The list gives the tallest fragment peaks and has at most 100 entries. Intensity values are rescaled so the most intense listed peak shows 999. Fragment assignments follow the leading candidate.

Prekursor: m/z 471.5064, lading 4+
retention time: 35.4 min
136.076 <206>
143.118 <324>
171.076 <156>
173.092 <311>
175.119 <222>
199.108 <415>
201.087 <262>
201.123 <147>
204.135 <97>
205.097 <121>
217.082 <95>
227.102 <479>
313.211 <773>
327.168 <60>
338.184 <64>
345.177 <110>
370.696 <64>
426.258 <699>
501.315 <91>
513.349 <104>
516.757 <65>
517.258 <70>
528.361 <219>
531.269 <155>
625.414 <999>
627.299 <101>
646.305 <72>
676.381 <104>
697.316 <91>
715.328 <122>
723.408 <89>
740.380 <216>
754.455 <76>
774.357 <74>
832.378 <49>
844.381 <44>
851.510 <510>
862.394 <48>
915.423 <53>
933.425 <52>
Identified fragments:
- 528.361: y4
- 625.414: y5
- 313.211: y5^2
- 754.455: y6
- 851.510: y7
- 426.258: y7^2
- 217.082: b2
- 345.177: b3
- 173.092: b3^2
- 715.328: b7
- 862.394: b8
- 933.425: b9
- 516.757: b10^2
- 327.168: b3-18
- 697.316: b7-18
- 844.381: b8-18
- 915.423: b9-18
- 199.108: int. TP
- 205.097: int. GF
- 227.102: int. PE
- 517.258: b10^2 M+1
Likeliest peptide: TDKTPDGFAVPEPPKRK
Match probability: 0.99
PTMs: none | Calculated monoisotopic mass: 1881.9949 Da | Precursor error: +0.9 ppm | Bonds covered: 9 of 16 | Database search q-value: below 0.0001

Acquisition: Sample source (organism): Mus musculus. Recorded for this sample: material: nuclear extract; extract: GFP-trap immunoprecipitate. The digestion used trypsin. Which instrument and fragmentation? Q Exactive HF-X and HCD.